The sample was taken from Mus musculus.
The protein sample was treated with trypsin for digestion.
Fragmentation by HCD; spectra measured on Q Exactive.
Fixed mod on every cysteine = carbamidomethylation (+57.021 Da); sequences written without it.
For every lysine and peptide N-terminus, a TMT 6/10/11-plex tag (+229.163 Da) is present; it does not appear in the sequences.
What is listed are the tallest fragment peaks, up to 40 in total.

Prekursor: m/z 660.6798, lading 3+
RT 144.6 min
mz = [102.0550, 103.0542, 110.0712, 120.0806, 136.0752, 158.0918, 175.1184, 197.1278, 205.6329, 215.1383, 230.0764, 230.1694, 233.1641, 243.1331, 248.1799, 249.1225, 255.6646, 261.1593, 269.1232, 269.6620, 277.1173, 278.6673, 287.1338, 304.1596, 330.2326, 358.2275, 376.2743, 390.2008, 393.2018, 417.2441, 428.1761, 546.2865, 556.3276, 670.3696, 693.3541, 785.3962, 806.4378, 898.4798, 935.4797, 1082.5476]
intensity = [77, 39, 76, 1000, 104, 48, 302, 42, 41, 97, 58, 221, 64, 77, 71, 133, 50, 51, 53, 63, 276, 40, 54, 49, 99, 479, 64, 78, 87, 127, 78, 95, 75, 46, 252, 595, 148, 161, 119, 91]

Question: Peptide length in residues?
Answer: 14 residues in total.

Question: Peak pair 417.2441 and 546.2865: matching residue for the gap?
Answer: Observed difference: 129.0424. Matching residue: glutamate (E). Residue mass: 129.0426.

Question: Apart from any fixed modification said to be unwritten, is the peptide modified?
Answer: Negative.

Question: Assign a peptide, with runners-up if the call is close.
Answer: QPTNDLFEIFEIER
Probability correct: 99%
Other contenders: none

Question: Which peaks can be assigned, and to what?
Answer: 102.0550 = imm E; 120.0806 = imm F; 158.0918 = y1-NH3; 175.1184 = y1; 215.1383 = int EI-CO; 230.0764 = int ND; 230.1694 = intact tag; 233.1641 = int LF-CO; 243.1331 = int EI; 249.1225 = int FE-CO; 261.1593 = int LF; 277.1173 = int FE; 287.1338 = y2-NH3; 304.1596 = y2; 330.2326 = a1; 358.2275 = b1; 390.2008 = int LFE; 417.2441 = y3; 428.1761 = int PTND; 546.2865 = y4; 556.3276 = b3; 670.3696 = b4; 693.3541 = y5; 785.3962 = b5; 806.4378 = y6; 898.4798 = b6; 935.4797 = y7; 1082.5476 = y8